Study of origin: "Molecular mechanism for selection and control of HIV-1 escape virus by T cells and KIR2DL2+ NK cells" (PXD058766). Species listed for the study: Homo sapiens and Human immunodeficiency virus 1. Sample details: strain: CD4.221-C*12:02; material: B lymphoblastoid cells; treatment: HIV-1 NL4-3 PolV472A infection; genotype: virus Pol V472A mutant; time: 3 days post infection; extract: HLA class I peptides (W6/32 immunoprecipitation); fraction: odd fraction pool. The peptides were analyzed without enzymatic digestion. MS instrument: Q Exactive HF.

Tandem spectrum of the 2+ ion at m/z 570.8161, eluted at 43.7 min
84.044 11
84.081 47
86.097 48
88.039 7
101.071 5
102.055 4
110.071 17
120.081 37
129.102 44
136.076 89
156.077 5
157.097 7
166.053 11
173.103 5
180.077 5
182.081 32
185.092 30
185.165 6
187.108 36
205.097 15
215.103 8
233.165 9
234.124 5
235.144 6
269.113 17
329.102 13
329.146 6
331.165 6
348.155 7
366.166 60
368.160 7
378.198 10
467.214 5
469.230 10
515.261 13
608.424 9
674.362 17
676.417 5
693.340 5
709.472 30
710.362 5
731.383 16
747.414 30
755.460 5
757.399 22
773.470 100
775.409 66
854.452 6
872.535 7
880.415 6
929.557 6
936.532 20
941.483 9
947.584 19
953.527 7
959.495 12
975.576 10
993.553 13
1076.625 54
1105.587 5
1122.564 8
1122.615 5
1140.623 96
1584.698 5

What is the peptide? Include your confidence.
FGYPKRLIM[Oxidation]
Confidence: 99%

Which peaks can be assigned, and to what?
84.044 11 ?
84.081 47 Imm-K-NH3
86.097 48 Imm-L/I
88.039 7 ?
101.071 5 ?
102.055 4 y1-CH4SO
110.071 17 ?
120.081 37 Imm-F
129.102 44 ?
136.076 89 Imm-Y
156.077 5 ?
157.097 7 ?
166.053 11 y1
173.103 5 ?
180.077 5 ?
182.081 32 ?
185.092 30 ?
185.165 6 ?
187.108 36 ?
205.097 15 b2
215.103 8 ?
233.165 9 ?
234.124 5 ?
235.144 6 ?
269.113 17 ?
329.102 13 ?
329.146 6 ?
331.165 6 ?
348.155 7 ?
366.166 60 ?
368.160 7 b3
378.198 10 ?
467.214 5 ?
469.230 10 ?
515.261 13 ?
608.424 9 internal-PKRLI
674.362 17 ?
676.417 5 y5
693.340 5 ?
709.472 30 y6-CH4SO
710.362 5 ?
731.383 16 ?
747.414 30 ?
755.460 5 ?
757.399 22 ?
773.470 100 y6
775.409 66 ?
854.452 6 ?
872.535 7 y7-CH4SO
880.415 6 ?
929.557 6 y8-CH4SO
936.532 20 y7
941.483 9 ?
947.584 19 a8
953.527 7 ?
959.495 12 ?
975.576 10 b8
993.553 13 y8
1076.625 54 ?
1105.587 5 ?
1122.564 8 ?
1122.615 5 ?
1140.623 96 precursor
1584.698 5 ?
Apparently also in the isolation window: DVNFQGKNLDTVKGSS, charge 3, m/z 570.29; its peaks: 215.103 [b2]; 329.146 [b3]; 378.198 [y4]; 693.340 [y7]; 1105.587 [y11]